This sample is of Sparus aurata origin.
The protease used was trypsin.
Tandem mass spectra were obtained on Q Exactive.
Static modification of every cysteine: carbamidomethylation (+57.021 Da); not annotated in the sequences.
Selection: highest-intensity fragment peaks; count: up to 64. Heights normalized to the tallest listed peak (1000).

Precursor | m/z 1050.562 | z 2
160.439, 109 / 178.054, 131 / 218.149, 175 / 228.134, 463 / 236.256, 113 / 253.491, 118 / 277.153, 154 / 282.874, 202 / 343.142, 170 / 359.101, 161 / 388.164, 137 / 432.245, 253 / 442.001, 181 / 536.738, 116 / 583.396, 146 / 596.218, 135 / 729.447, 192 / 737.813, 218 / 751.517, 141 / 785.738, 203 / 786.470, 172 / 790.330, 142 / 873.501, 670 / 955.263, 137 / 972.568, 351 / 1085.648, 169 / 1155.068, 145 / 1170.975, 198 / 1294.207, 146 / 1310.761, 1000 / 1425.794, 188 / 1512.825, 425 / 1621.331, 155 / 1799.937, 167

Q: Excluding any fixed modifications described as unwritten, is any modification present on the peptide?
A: No, nothing to report.

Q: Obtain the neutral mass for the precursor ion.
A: Evaluating 2 × (m/z − 1.00728) gives 2099.109 Da.

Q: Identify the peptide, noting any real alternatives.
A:
  VQCSLSDPQLVSGALIDVAK, probable, 90%

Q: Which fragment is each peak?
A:
y_2: 218.149
b_2: 228.134
b_3: 388.164
y_4: 432.245
y_7: 729.447
y_8: 786.470
b_7: 790.330
y_9: 873.501
y_10: 972.568
y_11: 1085.648
y_13: 1310.761
y_14: 1425.794
y_15: 1512.825

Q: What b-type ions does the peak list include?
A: b2, b3 and b7.

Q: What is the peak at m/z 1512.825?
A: Peak at m/z 1512.825, assigned y_15: the last 15 residues (SDPQLVSGALIDVAK), charge 1+.

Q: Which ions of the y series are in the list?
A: y2, y4, y7, y8, y9, y10, y11, y13, y14 and y15.